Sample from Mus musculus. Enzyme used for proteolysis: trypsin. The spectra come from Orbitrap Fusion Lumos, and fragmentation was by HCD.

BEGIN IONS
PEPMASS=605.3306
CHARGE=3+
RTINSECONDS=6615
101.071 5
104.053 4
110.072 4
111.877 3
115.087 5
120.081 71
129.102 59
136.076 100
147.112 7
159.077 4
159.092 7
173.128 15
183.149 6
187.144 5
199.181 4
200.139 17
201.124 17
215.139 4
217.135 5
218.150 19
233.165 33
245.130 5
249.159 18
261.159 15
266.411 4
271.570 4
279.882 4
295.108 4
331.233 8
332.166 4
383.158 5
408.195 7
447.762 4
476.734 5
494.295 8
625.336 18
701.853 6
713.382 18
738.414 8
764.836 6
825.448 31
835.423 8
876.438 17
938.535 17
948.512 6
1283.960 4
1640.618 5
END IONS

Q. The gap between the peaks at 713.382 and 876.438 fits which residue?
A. Between the peaks lies a gap of 163.056, matching tyrosine (Y), for which the residue mass is 163.063.

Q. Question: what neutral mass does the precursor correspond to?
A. Take the m/z, subtract 1.00728, multiply what remains by 3, and you get 1812.970 Da.

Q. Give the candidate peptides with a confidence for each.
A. {"AKPDSTLYLSLMYLAK": "99%"}

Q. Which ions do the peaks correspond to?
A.
immonium Y	136.076
y1-18	129.102
y7	825.448
y2	218.150
b7	713.382
y5	625.336
y2-17	201.124
b8	876.438
b2	200.139
y8	938.535
y3	331.233
y4	494.295
y6	738.414
y1	147.112
internal LMY	408.195
internal LM	245.130
internal TL-28	187.144
internal LM-28	217.135
internal TL	215.139
internal SLM	332.166
internal MY	295.108
immonium M	104.053

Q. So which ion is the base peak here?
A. That's immonium Y at m/z 136.076, in other words the immonium ion of tyrosine.